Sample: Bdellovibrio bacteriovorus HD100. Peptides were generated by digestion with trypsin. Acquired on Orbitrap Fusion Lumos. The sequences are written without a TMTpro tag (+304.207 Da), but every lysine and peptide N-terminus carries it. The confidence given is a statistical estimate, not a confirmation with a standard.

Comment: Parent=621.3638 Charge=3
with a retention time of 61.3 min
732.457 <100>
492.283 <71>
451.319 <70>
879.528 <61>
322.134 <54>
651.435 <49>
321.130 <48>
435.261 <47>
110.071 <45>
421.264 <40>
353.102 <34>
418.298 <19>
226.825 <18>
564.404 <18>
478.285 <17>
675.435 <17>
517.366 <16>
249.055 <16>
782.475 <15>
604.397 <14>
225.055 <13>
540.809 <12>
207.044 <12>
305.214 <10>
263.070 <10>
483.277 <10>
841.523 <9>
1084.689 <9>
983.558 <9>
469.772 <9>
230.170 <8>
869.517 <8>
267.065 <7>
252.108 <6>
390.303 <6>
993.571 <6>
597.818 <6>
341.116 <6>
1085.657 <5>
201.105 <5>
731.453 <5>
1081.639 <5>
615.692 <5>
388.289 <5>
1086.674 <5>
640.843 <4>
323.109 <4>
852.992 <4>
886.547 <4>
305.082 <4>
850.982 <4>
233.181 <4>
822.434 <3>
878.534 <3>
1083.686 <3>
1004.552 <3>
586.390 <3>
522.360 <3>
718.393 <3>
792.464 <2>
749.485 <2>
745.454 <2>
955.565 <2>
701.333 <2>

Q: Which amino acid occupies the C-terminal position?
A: Lysine, i.e. K.

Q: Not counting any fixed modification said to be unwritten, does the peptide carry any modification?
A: Nope.

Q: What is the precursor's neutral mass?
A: From (m/z − 1.00728) × 3 we get 1861.070 Da.

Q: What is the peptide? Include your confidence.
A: {"LVSAGHNPMSIK": "very high, 99%"}

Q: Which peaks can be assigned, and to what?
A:
451.319 → y1
564.404 → y2
651.435 → y3
782.475 → y4
879.528 → y5
993.571 → y6
418.298 → b1
517.366 → b2
604.397 → b3
675.435 → b4
732.457 → b5
869.517 → b6
435.261 → b6^2
983.558 → b7
492.283 → b7^2
540.809 → b8^2
586.390 → b3-18
483.277 → b7-18^2
597.818 → b9-17^2
640.843 → b10-18^2
390.303 → a1
841.523 → a6
955.565 → a7
615.692 → parent-17^3
252.108 → int(HN)
110.071 → H immonium
305.214 → whole tag

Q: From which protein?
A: Chaperonin GroEL (groEL, Q6MRI1), residues 105 to 116.

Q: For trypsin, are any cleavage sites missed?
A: Missed sites: 0.

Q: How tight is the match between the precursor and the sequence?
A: The deviation from the calculated m/z of 621.3653 is -2.4 ppm.